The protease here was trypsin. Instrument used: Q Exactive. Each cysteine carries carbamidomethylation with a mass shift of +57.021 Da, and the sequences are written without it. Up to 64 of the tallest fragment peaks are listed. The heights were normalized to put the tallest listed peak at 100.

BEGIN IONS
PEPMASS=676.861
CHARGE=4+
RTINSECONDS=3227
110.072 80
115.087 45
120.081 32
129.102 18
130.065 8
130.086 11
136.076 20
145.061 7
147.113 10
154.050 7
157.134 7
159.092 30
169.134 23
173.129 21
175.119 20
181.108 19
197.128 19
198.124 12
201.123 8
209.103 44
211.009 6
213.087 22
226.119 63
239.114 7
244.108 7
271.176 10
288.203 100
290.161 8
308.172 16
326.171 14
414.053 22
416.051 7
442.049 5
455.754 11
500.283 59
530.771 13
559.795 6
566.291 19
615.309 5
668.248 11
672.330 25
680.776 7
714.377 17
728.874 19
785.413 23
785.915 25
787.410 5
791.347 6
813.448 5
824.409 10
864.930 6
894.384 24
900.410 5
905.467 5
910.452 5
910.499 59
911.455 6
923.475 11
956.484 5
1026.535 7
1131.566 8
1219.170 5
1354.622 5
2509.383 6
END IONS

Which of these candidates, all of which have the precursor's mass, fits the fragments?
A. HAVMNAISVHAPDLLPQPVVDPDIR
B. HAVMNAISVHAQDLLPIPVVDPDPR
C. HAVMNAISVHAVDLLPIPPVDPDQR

Answer: A
Match counts for b and y ions: 18 for A, 8 for B and 8 for C.

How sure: 0.99
Fragment ions: 110.072 imm. H, 169.134 internal PV-CO, 173.129 internal IS-CO, 175.119 y1, 181.108 a2, 197.128 internal PV, 198.124 internal PQ-CO, 201.123 internal IS, 209.103 b2, 213.087 internal PD, 226.119 internal PQ, 271.176 y2-NH3, 288.203 y2, 290.161 b3-H2O, 308.172 b3, 326.171 internal PDL, 455.754 y8^2, 500.283 y4, 530.771 b10^2, 559.795 y10-NH3^2, 566.291 b11^2, 615.309 y5, 672.330 b13^2, 714.377 y6, 728.874 b14^2, 785.413 b15^2, 785.915 b15^2 M+1, 813.448 y7, 824.409 b8, 905.467 b9-H2O, 910.499 y8, 923.475 b9, 1131.566 b11